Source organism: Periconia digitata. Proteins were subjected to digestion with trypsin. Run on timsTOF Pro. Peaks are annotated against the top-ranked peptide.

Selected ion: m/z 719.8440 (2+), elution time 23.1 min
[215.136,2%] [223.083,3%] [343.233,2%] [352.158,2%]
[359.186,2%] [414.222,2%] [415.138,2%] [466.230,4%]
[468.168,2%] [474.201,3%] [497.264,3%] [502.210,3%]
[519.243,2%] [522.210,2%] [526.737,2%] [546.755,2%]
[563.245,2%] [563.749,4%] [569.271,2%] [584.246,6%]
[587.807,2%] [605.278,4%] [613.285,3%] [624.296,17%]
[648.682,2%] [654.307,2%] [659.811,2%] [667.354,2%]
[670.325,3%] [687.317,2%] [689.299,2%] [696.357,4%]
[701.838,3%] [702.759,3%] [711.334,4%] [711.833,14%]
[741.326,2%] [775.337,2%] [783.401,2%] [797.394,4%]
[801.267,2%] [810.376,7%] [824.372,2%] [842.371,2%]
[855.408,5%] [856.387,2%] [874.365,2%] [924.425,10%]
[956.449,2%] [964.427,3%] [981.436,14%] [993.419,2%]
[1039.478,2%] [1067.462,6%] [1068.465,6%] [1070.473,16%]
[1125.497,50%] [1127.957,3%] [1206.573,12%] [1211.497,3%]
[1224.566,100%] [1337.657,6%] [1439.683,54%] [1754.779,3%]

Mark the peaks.
1224.566 = y12; 1125.497 = y11; 624.296 = y6; 981.436 = y9; 1206.573 = y12-H2O; 924.425 = y8; 810.376 = y7; 1068.465 = y10; 1337.657 = y13; 855.408 = b9-NH3; 466.230 = y4; 797.394 = b8-H2O; 711.334 = p-NH3++; 497.264 = b6-H2O; 964.427 = y9-NH3; 215.136 = b2; 956.449 = b10-NH3; 563.245 = y11++

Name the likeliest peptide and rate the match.
#1 TIVGSGNWGTTMSK - confident

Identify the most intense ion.
For m/z 1224.566, the assignment is y12: the last 12 residues (VGSGNWGTTMSK), charge 1+.

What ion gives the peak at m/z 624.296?
The peak at m/z 624.296 comes from y6, that is, the last 6 residues (GTTMSK), charge 1+.

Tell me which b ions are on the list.
b2.